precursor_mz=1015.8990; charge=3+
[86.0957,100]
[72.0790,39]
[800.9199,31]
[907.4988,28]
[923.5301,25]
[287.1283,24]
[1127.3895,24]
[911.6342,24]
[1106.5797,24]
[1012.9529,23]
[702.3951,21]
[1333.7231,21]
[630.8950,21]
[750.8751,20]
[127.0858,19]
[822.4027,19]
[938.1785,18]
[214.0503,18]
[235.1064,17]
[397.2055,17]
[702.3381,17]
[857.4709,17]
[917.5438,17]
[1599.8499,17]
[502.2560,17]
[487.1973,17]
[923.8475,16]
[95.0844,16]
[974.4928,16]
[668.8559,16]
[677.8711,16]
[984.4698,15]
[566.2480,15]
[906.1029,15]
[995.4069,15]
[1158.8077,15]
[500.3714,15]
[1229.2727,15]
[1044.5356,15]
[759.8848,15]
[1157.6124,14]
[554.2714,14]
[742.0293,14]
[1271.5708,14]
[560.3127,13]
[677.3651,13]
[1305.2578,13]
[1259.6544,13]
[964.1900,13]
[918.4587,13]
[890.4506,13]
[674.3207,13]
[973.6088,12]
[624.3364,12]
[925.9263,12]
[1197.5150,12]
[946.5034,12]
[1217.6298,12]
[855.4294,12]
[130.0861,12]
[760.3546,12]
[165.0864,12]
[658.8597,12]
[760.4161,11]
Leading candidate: AYPLADAQLTITILDLVQQAANYK[Carbamyl]QLK
ID confidence: 0.20
Other candidates: AYPLADAQLTITILDLVQQAANYKQLK[Carbamyl] (confidence 0.20); something else (confidence 0.60)
The site of the modification is ambiguous.
Precursor neutral mass: 3044.675 Da
Peak annotations for the leading candidate: 86.0957 -> imm(L/I), 72.0790 -> imm(V), 907.4988 -> y7, 1106.5797 -> y9, 1333.7231 -> y11, 235.1064 -> b2, 397.2055 -> int. PLAD, 702.3381 -> b7, 1599.8499 -> b15, 1044.5356 -> b10, 1157.6124 -> b11, 890.4506 -> y7-NH3, 1217.6298 -> y10-NH3, 130.0861 -> y1-NH3, 658.8597 -> y11-NH3++

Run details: This sample is of Morus alba origin. The sample: material: suspension culture cells; extract: total protein, phenol extraction, tryptic digest. The proteins had been digested by trypsin. Instrument: 6550 iFunnel Q-TOF LC/MS; fragmentation: CID.